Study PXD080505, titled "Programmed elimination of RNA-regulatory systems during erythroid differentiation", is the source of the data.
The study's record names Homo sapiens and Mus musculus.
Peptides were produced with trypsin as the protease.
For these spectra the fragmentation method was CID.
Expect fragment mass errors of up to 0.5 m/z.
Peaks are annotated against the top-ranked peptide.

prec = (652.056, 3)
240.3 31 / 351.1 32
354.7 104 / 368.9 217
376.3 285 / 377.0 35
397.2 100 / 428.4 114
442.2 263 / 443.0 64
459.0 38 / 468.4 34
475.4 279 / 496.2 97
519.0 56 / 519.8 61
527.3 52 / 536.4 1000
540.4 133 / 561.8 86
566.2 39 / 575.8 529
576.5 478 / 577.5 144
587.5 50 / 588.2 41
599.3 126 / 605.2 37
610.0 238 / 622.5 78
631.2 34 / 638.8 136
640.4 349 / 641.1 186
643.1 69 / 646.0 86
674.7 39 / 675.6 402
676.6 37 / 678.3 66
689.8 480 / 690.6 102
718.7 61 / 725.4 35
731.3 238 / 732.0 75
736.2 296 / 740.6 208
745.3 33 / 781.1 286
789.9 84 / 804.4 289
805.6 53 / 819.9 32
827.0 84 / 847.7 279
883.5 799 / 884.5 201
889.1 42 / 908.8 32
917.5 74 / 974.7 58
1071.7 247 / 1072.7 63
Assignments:
ion	m/z
b(4)++	368.9
y(1)+	376.3
b(5)++	442.2
y(2)+	475.4
y(8)++	536.4
b(8)++	575.8
y(3)+	576.5
y(3)+ iso1	577.5
b(3)+	599.3
y(9)++	610.0
b(9)++	640.4
y(4)+	675.6
y(4)+ iso1	676.6
b(10)++	689.8
b(4)+	736.2
b(11)++	740.6
b(12)-H2O++	781.1
b(12)++	789.9
y(5)+	804.4
y(5)+ iso1	805.6
b(5)+	883.5
b(5)+ iso1	884.5
y(6)+	917.5
y(7)+	974.7
y(8)+	1071.7
y(8)+ iso1	1072.7
Assignment: [+229.1629]-LQQHFPGIEVTVK[+229.1629] [99%]
Formula: C85[13C]8H150N20[15N]2O23 | Calculated mass: 1953.1453 Da | Bonds covered: 10 of 12 | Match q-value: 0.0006 | Protein match: Ribonuclease H2 subunit A (Rnaseh2a, Q9CWY8) | Protein's organism: Mus musculus | Order not fixed by the main ion series: L1-Q3